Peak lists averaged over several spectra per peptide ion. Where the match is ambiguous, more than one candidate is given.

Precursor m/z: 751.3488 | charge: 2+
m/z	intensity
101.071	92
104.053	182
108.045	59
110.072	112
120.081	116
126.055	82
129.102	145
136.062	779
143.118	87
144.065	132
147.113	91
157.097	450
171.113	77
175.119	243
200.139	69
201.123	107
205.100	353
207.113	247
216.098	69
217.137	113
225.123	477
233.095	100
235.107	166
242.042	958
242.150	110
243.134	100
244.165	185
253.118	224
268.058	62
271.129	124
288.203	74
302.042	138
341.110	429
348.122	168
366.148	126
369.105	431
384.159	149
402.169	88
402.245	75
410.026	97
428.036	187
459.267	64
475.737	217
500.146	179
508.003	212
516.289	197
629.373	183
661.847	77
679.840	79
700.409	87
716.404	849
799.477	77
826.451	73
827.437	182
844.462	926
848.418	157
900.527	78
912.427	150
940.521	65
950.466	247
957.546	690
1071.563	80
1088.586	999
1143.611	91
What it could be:
#1 M(+15.99)S(+79.97)VMLQSLNNIR (prob. 90%)
#2 MS(+79.97)VM(+15.99)LQSLNNIR (prob. 10%)
PTMs: oxidation on M1 and phosphorylation on S2; Calculated mass: 1500.6830 Da; Share of listed intensity explained: 35%; Bond coverage: 9 of 11; Source protein: DNA-binding protein StpA (stpA, P0ACG1); Residues: 1-12; Species: Escherichia coli; Residues the ladder does not order: M1-V3
Interpreted peaks (first sequence):
101.071	92	immonium Q
104.053	182	immonium M
108.045	59	none
110.072	112	none
120.081	116	none
126.055	82	none
129.102	145	none
136.062	779	none
143.118	87	none
144.065	132	none
147.113	91	none
157.097	450	none
171.113	77	none
175.119	243	y1
200.139	69	none
201.123	107	none
205.100	353	none
207.113	247	none
216.098	69	none
217.137	113	none
225.123	477	none
233.095	100	none
235.107	166	none
242.042	958	none
242.150	110	none
243.134	100	none
244.165	185	none
253.118	224	none
268.058	62	none
271.129	124	none
288.203	74	y2
302.042	138	none
341.110	429	none
348.122	168	none
366.148	126	none
369.105	431	none
384.159	149	none
402.169	88	none
402.245	75	y3
410.026	97	none
428.036	187	none
459.267	64	none
475.737	217	none
500.146	179	none
508.003	212	none
516.289	197	y4
629.373	183	y5
661.847	77	none
679.840	79	none
700.409	87	none
716.404	849	y6
799.477	77	none
826.451	73	y7-18
827.437	182	y7-17
844.462	926	y7
848.418	157	none
900.527	78	none
912.427	150	none
940.521	65	y8-17
950.466	247	none
957.546	690	y8
1071.563	80	y9-17
1088.586	999	y9
1143.611	91	none

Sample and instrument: The sample originates from Escherichia coli. Which fragmentation method? HCD.